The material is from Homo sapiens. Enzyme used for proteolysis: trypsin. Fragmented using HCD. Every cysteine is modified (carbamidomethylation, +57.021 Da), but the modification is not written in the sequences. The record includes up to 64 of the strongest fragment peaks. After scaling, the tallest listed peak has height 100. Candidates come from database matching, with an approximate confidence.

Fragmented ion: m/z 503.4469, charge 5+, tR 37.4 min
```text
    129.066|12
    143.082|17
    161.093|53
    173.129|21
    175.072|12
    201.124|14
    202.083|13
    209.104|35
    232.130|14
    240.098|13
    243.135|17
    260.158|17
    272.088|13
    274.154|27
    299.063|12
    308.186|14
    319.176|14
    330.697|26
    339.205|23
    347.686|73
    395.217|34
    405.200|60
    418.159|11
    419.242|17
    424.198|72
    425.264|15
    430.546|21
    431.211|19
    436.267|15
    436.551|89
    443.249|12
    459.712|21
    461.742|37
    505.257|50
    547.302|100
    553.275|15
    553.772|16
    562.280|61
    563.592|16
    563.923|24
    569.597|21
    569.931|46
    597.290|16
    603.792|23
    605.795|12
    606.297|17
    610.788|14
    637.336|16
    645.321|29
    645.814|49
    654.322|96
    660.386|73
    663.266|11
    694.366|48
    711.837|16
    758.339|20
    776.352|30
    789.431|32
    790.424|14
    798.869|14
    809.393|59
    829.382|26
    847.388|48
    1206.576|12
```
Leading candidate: AHPLQLEQSSDPSNSIDGPDHLR, 0.99
Theoretical neutral mass: 2512.1942 Da | Neutral mass: 2512.198 Da
Annotation:
173.129,int SI-CO
175.072,int SS
201.124,int SI
202.083,int SN
209.104,b2
243.135,int LE
274.154,b5++
319.176,y5++
330.697,b6++
339.205,int PLQ
347.686,y6++
395.217,b7++
405.200,y7++
418.159,int QSSD
419.242,b4
425.264,y3
436.551,y12+++
461.742,y8++
505.257,y9++
547.302,b5
553.275,y10-H2O++
553.772,y10-NH3++
562.280,y10++
603.792,b11++
605.795,y11++
606.297,y11++ isotope
645.321,y12-H2O++
645.814,y12-NH3++
654.322,y12++
660.386,b6
694.366,y6
711.837,y13++
789.431,b7
798.869,y15++
809.393,y7
1206.576,b11